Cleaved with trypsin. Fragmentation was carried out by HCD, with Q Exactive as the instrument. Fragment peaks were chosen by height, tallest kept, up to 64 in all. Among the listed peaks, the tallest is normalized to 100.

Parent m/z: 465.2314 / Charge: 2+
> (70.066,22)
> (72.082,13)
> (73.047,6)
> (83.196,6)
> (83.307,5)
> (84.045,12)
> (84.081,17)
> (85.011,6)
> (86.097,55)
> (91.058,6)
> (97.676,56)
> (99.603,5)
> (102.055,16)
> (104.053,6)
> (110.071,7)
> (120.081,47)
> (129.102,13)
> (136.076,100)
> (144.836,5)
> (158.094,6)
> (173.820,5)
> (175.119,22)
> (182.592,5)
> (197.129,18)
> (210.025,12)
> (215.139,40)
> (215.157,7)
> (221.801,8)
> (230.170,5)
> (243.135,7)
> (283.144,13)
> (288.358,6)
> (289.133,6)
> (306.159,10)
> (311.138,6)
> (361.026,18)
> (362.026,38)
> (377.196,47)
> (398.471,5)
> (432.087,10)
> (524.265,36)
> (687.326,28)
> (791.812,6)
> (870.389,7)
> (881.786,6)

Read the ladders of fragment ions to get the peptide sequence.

The 2+ precursor at m/z 465.2314 corresponds to a neutral mass of 928.448 Da.

Take water plus a proton (19.018) as the start and read the y series from the C-terminus:
y1 175.119: +156.101 = R
y2 306.159: +131.040 = M
y3 377.196: +71.037 = A
y4 524.265: +147.069 = F
y5 687.326: +163.061 = Y
Step from the last y ion to MH+: 242.13 = a gap that fits E + L/I, or K + N (order open)

These singly charged ions give only part of the sequence: <gap 242.13>YFAMR.

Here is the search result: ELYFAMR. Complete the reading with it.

EL weighs 242.127, for the gap of 242.13.
Total: 928.448 Da calculated, 928.448 Da from the precursor.

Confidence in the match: 0.99
Labelled peaks:
175.119,y1 +R
306.159,y2 +M
377.196,y3 +A
524.265,y4 +F
687.326,y5 +Y
243.135,b2 +EL
158.094,y1-NH3
289.133,y2-NH3
102.055,a1
215.139,a2
283.144,internal YF-CO
311.138,internal YF
84.045,E-H2O immonium
86.097,L/I immonium
104.053,M immonium
120.081,F immonium
136.076,Y immonium